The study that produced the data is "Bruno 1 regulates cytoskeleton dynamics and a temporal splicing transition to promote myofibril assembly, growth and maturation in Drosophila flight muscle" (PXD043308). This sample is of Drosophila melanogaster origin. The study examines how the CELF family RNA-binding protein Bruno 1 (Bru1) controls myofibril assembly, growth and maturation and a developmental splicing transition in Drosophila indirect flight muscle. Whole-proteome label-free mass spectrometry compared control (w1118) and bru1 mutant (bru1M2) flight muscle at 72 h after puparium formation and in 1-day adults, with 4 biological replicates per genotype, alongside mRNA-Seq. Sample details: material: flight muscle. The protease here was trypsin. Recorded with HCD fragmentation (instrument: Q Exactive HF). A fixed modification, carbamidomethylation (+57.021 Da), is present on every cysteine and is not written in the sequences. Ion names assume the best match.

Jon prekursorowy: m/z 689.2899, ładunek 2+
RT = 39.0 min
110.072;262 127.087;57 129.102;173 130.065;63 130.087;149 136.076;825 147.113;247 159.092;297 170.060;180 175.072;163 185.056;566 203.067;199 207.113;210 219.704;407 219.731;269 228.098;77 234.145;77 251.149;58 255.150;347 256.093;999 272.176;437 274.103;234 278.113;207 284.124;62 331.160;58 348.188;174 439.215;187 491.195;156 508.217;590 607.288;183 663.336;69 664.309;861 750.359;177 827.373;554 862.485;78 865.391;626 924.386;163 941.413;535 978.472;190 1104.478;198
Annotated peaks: 129.102 y1-H2O | 130.087 y1-NH3 | 136.076 imm(Y) | 147.113 y1 | 175.072 a2 | 185.056 b2-H2O | 203.067 b2 | 234.145 y2 | 256.093 b3-H2O | 274.103 b3 | 278.113 YN internal | 331.160 y3-NH3 | 348.188 y3 | 491.195 y4-NH3 | 508.217 y4 | 607.288 y5 | 664.309 y6 | 827.373 y7 | 924.386 y8-NH3 | 941.413 y8 | 1104.478 y9
Best match: DSAYNYGVCNSK 99%
Formula: C57H84N16O22S
Calculated mass: 1376.5667 Da
Share of listed intensity explained: 64%
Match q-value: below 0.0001
Neutral mass: 1376.565 Da
Residues the ladder does not order: D1-S2